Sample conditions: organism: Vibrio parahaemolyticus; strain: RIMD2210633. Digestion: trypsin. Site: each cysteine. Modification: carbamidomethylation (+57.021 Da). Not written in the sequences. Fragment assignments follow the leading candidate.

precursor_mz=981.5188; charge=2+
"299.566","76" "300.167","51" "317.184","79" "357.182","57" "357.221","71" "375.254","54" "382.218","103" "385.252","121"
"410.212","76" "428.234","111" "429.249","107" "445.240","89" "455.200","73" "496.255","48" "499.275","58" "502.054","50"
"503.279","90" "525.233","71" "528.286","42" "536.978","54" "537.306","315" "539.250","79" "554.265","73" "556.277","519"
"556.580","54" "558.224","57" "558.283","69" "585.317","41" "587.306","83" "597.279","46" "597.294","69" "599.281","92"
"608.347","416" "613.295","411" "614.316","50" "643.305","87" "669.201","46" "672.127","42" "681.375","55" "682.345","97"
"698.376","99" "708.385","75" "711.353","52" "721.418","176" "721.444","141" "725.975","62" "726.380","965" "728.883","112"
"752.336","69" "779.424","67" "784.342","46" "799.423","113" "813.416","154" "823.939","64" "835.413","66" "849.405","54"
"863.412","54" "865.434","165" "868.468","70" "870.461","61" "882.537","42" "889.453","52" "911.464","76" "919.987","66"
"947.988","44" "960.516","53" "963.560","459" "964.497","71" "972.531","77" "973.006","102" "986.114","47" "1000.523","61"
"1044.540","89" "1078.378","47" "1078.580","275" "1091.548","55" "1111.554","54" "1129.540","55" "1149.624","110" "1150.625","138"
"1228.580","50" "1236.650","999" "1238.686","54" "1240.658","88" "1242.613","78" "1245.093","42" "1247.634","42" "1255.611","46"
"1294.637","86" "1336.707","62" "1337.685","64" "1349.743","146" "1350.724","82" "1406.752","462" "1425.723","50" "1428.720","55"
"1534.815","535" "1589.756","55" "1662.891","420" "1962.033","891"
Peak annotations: 537.306: y4; 539.250: b5-NH3; 556.277: b5; 608.347: y5; 613.295: b6; 721.418: y6; 726.380: b7; 813.416: b8; 963.560: y8; 973.006: precursor-NH3^2+; 1078.580: y9; 1149.624: y10; 1150.625: y10 isotope; 1236.650: y11; 1349.743: y12; 1406.752: y13; 1425.723: b14; 1534.815: y14; 1662.891: y15; 1962.033: precursor
What it could be:
* DLAQQGISADELLAYLNK - very high, 99%
Elemental formula: C86H140N22O30 | Calculated monoisotopic mass: 1961.0106 Da | Precursor error: +6.4 ppm | Intensity explained: 58% | Measured neutral mass: 1961.023 Da | Order taken from the database: D1-A3, E11-L12, Y15-K18